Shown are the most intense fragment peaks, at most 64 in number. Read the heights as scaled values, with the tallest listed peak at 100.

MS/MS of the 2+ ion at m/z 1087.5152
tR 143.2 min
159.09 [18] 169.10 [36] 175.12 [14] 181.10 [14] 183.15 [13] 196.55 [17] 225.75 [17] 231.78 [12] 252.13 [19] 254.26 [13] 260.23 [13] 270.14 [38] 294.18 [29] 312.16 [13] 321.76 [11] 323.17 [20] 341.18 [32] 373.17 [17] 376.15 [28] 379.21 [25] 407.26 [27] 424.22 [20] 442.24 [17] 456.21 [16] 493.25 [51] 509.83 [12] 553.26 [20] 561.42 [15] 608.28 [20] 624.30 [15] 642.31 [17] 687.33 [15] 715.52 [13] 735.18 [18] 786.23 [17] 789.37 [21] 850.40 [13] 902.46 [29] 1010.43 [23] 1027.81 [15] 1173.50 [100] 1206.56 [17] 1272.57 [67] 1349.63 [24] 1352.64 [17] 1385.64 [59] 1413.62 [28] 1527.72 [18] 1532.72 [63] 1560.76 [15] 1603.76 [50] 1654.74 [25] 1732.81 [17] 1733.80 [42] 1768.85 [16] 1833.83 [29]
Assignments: b2+ (169.10); y1+ (175.12); b3-H2O+ (252.13); b3+ (270.14); b4-H2O+ (323.17); b4+ (341.18); int. ATEA (373.17); y3+ (379.21); b5-H2O+ (424.22); y4+ (493.25); b6-H2O+ (553.26); y5+ (608.28); b7-H2O+ (624.30); b7+ (642.31); b8+ (789.37); y7+ (850.40); b9+ (902.46); y8+ (1010.43); y9+ (1173.50); y10+ (1272.57); y11+ (1385.64); y12+ (1532.72); y13+ (1603.76); y14+ (1732.81); y15+ (1833.83)
Leading candidate: PATATEAFLVYC(cam)EIDNFGR
Match confidence: almost certain, 99%
Chemical formula: C97H144N24O31S
Calculated monoisotopic mass: 2173.0150 Da
Precursor error: +0.4 ppm
Backbone bonds with an ion: 15 of 18
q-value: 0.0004
Taxon: Sparus aurata
Residues whose order the peaks leave open: P1-A2, E13-I14, F17-G18

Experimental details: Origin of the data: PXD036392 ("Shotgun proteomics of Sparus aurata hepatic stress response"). Derived from Sparus aurata. Liver proteins extracted in urea/thiourea/CHAPS, cleaned up, SP3 digestion with Trypsin/LysC; 500 ng peptides on nanoLC (50 cm C18 EASY-Spray) coupled to Q Exactive, positive-mode DDA top-10 HCD, label-free. The sample: material: liver; trial: net handling; time: 45 days. Enzyme: trypsin. Mass spectrometer used: Q Exactive.